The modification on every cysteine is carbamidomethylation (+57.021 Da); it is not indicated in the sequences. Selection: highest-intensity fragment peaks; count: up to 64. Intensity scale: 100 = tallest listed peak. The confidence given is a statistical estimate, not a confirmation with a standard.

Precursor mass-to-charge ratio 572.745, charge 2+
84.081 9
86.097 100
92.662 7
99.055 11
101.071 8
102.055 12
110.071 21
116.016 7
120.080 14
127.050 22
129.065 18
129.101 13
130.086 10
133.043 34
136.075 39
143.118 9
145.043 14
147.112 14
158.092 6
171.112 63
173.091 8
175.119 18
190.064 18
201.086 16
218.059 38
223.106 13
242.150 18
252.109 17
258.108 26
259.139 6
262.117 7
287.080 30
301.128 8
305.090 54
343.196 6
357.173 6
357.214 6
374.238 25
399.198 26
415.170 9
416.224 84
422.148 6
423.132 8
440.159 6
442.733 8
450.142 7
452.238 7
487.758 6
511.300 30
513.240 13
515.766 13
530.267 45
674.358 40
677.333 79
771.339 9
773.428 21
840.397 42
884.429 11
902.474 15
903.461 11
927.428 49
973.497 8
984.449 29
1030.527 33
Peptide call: CGSYFNPGSR
Confidence: 0.99
Next best: none
Modifications: only the fixed ones; Elemental formula: C48H69N15O16S; Calculated mass: 1143.4767 Da; Backbone bonds with an ion: 7 of 9; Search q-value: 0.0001; Observed mass: 1143.475 Da; Peptide ends: one end was not made by the enzyme; Stretches of unproven order: P7-S9
Peak assignments: {"immonium F": 120.080, "a(1)": 133.043, "immonium Y": 136.075, "y(1)-NH3": 158.092, "y(1)": 175.119, "a(2)": 190.064, "b(2)": 218.059, "internal FN": 262.117, "b(3)-H2O": 287.080, "b(3)": 305.090, "y(4)-NH3": 399.198, "y(4)": 416.224, "b(4)-H2O": 450.142, "y(5)-NH3": 513.240, "y(5)": 530.267, "y(6)": 677.333, "y(7)": 840.397, "y(8)": 927.428, "y(9)": 984.449}

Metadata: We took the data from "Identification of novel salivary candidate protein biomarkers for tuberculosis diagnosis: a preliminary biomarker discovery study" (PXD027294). The sample comes from Homo sapiens. Proteins were proteolysed with trypsin. The fragmentation method was HCD, and the measurements were made on Q Exactive.